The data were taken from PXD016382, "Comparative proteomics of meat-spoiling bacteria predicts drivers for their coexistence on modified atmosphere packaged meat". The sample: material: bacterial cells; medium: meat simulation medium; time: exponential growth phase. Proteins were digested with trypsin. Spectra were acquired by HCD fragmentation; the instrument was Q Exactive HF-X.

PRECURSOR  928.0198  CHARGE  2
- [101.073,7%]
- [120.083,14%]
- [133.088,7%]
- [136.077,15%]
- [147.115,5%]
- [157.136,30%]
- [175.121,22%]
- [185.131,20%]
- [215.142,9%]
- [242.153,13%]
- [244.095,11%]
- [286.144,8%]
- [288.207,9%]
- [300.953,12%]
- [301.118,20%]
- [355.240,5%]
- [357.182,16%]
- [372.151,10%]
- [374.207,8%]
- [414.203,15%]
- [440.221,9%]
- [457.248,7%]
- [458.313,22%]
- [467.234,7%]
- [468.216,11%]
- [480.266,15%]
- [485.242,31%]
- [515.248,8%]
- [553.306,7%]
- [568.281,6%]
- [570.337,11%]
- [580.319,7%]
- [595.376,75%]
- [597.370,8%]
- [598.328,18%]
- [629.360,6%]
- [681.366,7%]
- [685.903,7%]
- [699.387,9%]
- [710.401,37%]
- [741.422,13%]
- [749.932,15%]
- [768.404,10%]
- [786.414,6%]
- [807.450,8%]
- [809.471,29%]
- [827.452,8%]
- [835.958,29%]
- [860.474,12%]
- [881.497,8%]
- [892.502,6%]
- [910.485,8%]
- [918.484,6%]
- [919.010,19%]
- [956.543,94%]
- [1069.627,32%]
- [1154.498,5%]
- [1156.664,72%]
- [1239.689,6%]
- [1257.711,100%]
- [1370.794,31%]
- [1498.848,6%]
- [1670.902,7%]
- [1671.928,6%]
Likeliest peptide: AIGDQLTSIFVDHGLLR - 99%
Mods: none; Molecular formula: C83H135N23O25; Monoisotopic mass: 1853.9999 Da; Matched intensity: 84%
Peak identities:
| m/z | ion |
|---|---|
| 101.073 | imm. Q |
| 120.083 | imm. F |
| 157.136 | a2 |
| 175.121 | y1 |
| 185.131 | b2 |
| 215.142 | int. LT |
| 242.153 | b3 |
| 244.095 | int. DQ |
| 286.144 | int. IGD |
| 288.207 | y2 |
| 301.118 | int. GDQ |
| 357.182 | b4 |
| 414.203 | int. IGDQ |
| 457.248 | a5 |
| 458.313 | y4 |
| 467.234 | b5-H2O |
| 468.216 | b5-NH3 |
| 485.242 | b5 |
| 580.319 | b6-H2O |
| 595.376 | y5 |
| 598.328 | b6 |
| 629.360 | y11²⁺ |
| 681.366 | b7-H2O |
| 685.903 | y12²⁺ |
| 710.401 | y6 |
| 741.422 | y13-NH3²⁺ |
| 749.932 | y13²⁺ |
| 768.404 | b8-H2O |
| 786.414 | b8 |
| 807.450 | y14²⁺ |
| 809.471 | y7 |
| 827.452 | y15-NH3²⁺ |
| 835.958 | y15²⁺ |
| 892.502 | y16²⁺ |
| 919.010 | parent-H2O²⁺ |
| 956.543 | y8 |
| 1069.627 | y9 |
| 1156.664 | y10 |
| 1239.689 | y11-H2O |
| 1257.711 | y11 |
| 1370.794 | y12 |
| 1498.848 | y13 |
| 1670.902 | y15 |